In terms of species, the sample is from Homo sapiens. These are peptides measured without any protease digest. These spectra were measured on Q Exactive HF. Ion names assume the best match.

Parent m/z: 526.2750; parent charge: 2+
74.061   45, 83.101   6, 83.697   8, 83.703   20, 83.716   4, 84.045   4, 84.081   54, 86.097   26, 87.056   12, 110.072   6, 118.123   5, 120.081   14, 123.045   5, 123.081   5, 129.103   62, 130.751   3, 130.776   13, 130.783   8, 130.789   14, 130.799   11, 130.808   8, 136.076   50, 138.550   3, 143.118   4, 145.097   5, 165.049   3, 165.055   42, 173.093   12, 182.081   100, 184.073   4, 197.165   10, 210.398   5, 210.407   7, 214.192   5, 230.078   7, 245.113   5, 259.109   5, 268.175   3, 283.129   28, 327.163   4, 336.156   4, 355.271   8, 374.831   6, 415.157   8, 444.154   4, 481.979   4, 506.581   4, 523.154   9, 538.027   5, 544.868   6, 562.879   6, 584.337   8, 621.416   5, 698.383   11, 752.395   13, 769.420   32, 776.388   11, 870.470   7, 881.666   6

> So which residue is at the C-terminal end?
It is tyrosine (Y).

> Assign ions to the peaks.
imm(T) 74.06; imm(K-NH3) 84.08; imm(L/I) 86.10; imm(N) 87.06; imm(Y) 136.08; y1+ 182.08; a2+ 214.19; y2+ 283.13; y3-H2O+ 336.16; b3+ 355.27; internal NDNA 415.16; b5+ 584.34; b6+ 698.38; b7-NH3+ 752.40; b7+ 769.42; b8+ 870.47

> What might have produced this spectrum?
1. KIINDNATY (prob. 0.99)

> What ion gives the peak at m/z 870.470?
Ion: b8+. m/z: 870.470. Corresponds to the first 8 residues (KIINDNAT), charge 1+.